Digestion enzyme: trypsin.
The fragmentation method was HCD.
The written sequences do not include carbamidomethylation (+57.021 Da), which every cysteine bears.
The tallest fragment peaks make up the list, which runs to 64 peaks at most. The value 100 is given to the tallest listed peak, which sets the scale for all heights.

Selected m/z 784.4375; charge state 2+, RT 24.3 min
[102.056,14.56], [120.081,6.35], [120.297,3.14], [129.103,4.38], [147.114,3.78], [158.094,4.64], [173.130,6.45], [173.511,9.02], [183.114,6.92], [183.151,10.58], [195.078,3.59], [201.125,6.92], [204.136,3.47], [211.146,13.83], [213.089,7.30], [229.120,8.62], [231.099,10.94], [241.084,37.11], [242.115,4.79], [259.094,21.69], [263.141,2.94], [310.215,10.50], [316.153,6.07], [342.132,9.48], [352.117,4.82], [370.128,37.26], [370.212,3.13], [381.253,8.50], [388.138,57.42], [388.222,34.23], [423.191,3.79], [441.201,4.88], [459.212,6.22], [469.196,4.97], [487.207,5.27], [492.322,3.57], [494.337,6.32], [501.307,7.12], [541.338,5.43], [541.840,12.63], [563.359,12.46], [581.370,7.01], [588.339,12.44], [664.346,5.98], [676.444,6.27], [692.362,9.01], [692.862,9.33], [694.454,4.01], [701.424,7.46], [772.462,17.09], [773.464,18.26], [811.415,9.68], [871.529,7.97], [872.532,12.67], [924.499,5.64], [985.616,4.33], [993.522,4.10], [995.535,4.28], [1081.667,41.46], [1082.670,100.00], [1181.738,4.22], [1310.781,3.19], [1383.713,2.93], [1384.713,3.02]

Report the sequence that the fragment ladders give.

With a charge of 2+, the precursor at m/z 784.4375 amounts to 1566.860 Da as a neutral molecule.

y series, read from the C-terminus, starting from water plus a proton (19.018):
y1 147.114: +128.096 = K
y2 204.136: +57.022 = G
y4 388.222: +184.086 = a gap that may be P + S (this step gives no order)
y5 501.307: +113.085 = L/I
y6 588.339: +87.032 = S
y7 701.424: +113.085 = L/I
y8 772.462: +71.038 = A
y9 871.529: +99.067 = V
y11 1081.667: +210.138 = a gap that may be L/I + P (this step gives no order)
Gap between the last y ion and the whole peptide (MH+): 486.20 = an open gap

b series from the N-terminal end, starting value H+ (1.007):
b2 259.094: +258.087 = maybe E + E
b3 388.138: +129.044 = E
b4 487.207: +99.069 = V

These steps get as far as (258.087 Da)EV(210.138 Da)VALSL(184.086 Da)GK, leaving the gaps open. L is written for L/I.

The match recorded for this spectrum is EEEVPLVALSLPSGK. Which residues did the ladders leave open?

258.087 Da is EE, whose residues add up to 258.085.
210.138 Da is PL, whose residues add up to 210.137.
184.086 Da is PS, whose residues add up to 184.085.
Calculated mass 1566.850 Da; observed 1566.860 Da.

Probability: 0.99
Identified fragments:
ion	m/z
y1	147.114
y2	204.136
y4	388.222
y5	501.307
y6	588.339
y7	701.424
y8	772.462
y9	871.529
y11	1081.667
y11^2	541.338
b2	259.094
b3	388.138
b4	487.207
y1-H2O	129.103
y4-H2O	370.212
b2-H2O	241.084
b3-H2O	370.128
b4-H2O	469.196
a1	102.056
a2	231.099
a4	459.212
internal-LS-CO	173.130
internal-LS-H2O	183.114
internal-PL-CO	183.151
internal-LS	201.125
internal-PL	211.146
internal-EV	229.120
internal-PSG	242.115
internal-VPL	310.215
internal-PLVA	381.253
internal-PLVAL	494.337
internal-PLVALS	581.370
Likely also present: NAPGSFALFGGNAFAK, charge 2, m/z 784.90; its peaks: y7 664.346, y8 811.415, y9 924.499, y10 995.535, y14 1383.713